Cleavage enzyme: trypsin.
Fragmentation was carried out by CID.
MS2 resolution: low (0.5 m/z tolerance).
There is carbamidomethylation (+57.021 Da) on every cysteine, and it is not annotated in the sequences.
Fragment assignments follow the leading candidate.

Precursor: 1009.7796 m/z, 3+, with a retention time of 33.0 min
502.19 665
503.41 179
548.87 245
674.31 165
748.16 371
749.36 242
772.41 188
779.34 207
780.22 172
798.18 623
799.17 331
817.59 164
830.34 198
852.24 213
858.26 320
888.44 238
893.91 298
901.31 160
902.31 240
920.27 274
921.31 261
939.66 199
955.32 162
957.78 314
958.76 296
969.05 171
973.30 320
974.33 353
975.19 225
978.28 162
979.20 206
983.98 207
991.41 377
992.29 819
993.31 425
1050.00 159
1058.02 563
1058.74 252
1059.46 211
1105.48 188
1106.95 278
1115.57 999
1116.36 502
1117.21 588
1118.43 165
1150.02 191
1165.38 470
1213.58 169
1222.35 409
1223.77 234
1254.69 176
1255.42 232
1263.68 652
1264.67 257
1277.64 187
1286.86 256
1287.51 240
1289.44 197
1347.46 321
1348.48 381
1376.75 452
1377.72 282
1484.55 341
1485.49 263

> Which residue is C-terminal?
It is lysine (K).

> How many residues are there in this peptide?
The peptide has 27 residues.

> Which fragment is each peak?
  502.19 y4+
  888.44 y7+
  1347.46 y11+
  674.31 y11++
  772.41 y13++
  893.91 y15++
  957.78 y16++
  1058.02 y18++
  1115.57 y19++
  1165.38 y20++
  1222.35 y21++
  1286.86 y22++
  858.26 y22+++
  901.31 y23+++
  920.27 y24+++
  798.18 b8+
  1484.55 b14+
  1263.68 b23++
  1376.75 b25++
  1254.69 b23-H2O++
  799.17 b8+ 13C
  1485.49 b14+ 13C

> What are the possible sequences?
[Gln->pyro-Glu]-QTGGEENVDAEKENPVNESEEKEPEEK [99%]

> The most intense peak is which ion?
m/z 1115.57 is labelled y19++, which refers to the last 19 residues (DAEKENPVNESEEKEPEEK), charge 2+.